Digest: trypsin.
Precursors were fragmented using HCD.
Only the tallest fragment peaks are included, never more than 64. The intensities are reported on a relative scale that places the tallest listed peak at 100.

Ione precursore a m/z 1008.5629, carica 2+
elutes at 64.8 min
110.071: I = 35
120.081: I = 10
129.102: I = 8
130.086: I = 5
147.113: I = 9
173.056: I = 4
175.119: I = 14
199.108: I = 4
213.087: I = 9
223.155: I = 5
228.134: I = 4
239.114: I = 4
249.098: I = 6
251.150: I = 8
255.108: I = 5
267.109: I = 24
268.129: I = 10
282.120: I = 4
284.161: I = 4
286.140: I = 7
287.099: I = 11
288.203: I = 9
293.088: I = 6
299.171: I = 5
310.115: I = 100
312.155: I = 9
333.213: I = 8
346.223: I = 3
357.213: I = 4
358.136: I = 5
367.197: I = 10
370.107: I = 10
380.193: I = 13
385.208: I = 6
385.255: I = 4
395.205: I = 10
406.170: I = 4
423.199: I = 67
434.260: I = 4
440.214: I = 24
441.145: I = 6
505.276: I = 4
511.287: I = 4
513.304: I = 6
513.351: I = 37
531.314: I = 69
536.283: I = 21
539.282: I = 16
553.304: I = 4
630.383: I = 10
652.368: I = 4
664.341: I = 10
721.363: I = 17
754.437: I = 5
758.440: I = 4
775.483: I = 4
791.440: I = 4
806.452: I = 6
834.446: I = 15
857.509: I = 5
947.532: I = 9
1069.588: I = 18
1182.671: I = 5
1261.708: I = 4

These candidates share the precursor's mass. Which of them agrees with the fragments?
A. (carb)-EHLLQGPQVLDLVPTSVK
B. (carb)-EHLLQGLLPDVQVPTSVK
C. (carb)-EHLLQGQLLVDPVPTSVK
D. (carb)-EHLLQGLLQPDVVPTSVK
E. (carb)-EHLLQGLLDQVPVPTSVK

Which one? B, (carb)-EHLLQGLLPDVQVPTSVK. The b and y ions that match come to 11 for A, 17 for B, 11 for C, 15 for D and 15 for E.

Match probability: 0.99
Peak identities: y1 +K 147.113, y3 +SV 333.213, y4 +T 434.260, y5 +P 531.314, y6 +V 630.383, y7 +Q 758.440, y8 +V 857.509, y10 +PD 1069.588, y11 +L 1182.671, b1 +(carb)-E 173.056, b2 +H 310.115, b3 +L 423.199, b4 +L 536.283, b5 +Q 664.341, b6 +G 721.363, b7 +L 834.446, b8 +L 947.532, y1-H2O 129.102, y1-NH3 130.086, y5-H2O 513.304, a2 282.120, a3 395.205, a7 806.452, internal PT 199.108, internal PD 213.087, internal HL-CO 223.155, internal VQ 228.134, internal HL 251.150, internal PTS-H2O 268.129, internal PTS 286.140, internal LQG 299.171, internal PDV 312.155, internal VPTS 385.208, internal PDVQ 440.214, internal PDVQV 539.282, imm H 110.071